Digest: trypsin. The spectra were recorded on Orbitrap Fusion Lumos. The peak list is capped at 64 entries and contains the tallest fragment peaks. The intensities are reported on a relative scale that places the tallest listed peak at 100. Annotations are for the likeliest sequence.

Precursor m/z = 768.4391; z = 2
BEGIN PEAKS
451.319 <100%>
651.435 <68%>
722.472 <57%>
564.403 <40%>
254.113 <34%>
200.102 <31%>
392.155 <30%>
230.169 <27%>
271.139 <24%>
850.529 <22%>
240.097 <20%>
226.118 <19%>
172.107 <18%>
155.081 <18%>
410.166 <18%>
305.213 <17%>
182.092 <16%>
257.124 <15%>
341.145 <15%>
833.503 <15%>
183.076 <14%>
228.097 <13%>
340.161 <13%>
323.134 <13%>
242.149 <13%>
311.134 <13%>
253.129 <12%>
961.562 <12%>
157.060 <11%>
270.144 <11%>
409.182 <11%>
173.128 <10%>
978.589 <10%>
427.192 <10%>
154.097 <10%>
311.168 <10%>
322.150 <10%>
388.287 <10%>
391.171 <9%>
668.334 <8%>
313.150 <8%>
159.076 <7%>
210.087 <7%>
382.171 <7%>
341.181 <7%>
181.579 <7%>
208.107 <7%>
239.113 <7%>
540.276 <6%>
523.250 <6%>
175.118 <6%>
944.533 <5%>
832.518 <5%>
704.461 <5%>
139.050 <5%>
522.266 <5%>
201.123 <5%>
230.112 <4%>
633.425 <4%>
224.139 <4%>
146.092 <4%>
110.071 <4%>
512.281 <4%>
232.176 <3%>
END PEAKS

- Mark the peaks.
  451.319 is y1, 564.403 is y2, 651.435 is y3, 722.472 is y4, 850.529 is y5, 978.589 is y6, 200.102 is b2, 271.139 is b3, 633.425 is y3-H2O, 704.461 is y4-H2O, 832.518 is y5-H2O, 833.503 is y5-NH3, 961.562 is y6-NH3, 182.092 is b2-H2O, 183.076 is b2-NH3, 253.129 is b3-H2O, 254.113 is b3-NH3, 340.161 is b4-H2O, 341.145 is b4-NH3, 427.192 is b5-H2O, 540.276 is b6-H2O, 668.334 is b7-H2O, 172.107 is a2, 159.076 is int. AS, 173.128 is int. SL-CO, 201.123 is int. SL, 230.112 is int. AAS, 242.149 is int. LQ, 257.124 is int. QQ, 305.213 is intact tag

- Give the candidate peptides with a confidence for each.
  QAASSLQQASLK[+304.2071]
How sure: confident

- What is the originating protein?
  Stress-70 protein, mitochondrial (Hspa9, P38647), residues 635 to 646.